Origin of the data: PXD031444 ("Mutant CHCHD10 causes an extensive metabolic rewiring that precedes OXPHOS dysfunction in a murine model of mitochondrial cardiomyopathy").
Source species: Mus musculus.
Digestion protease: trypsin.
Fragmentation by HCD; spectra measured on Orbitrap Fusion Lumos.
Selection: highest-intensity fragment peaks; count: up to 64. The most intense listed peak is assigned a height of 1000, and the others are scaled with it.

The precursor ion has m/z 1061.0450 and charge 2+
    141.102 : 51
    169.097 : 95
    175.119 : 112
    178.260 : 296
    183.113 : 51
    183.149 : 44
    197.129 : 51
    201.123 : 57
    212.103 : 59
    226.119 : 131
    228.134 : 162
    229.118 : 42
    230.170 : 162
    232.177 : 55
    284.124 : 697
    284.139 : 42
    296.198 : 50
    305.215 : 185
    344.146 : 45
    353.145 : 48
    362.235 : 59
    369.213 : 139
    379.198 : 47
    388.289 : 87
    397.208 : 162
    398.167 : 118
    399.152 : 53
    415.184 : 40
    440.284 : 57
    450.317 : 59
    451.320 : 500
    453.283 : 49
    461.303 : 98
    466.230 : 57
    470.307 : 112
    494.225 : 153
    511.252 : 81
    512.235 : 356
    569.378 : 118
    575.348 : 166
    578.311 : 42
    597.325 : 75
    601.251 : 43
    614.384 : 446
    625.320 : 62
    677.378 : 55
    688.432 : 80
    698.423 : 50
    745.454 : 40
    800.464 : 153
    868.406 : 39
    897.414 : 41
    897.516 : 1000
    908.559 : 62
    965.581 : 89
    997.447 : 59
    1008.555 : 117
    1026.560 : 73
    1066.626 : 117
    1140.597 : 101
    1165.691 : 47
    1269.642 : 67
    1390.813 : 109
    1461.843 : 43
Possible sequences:
- INPADIDLENEPWYK(tmtpro) (confidence 99%)
Modified residues: a TMTpro tag on K15; Molecular formula: C91[13C]7H146N20[15N]2O30; Calculated mass: 2120.0751 Da; Explained intensity: 57%; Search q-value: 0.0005; Precursor neutral mass: 2120.075 Da; Stretches of unproven order: I1-N2, P3-D5, I6-L8
Matched peaks:
mz,ion
897.516,y4
284.124,int. PAD
451.320,y1
614.384,y2
512.235,int. PADID
305.215,intact tag
397.208,int. PADI
228.134,b2
494.225,b5-NH3
800.464,y3
398.167,int. NPAD
1008.555,y5-H2O
1140.597,y6
511.252,b5
1026.560,y5
1269.642,y7
625.320,int. PADIDL
379.198,b4-NH3
344.146,int. DID
415.184,int. ADID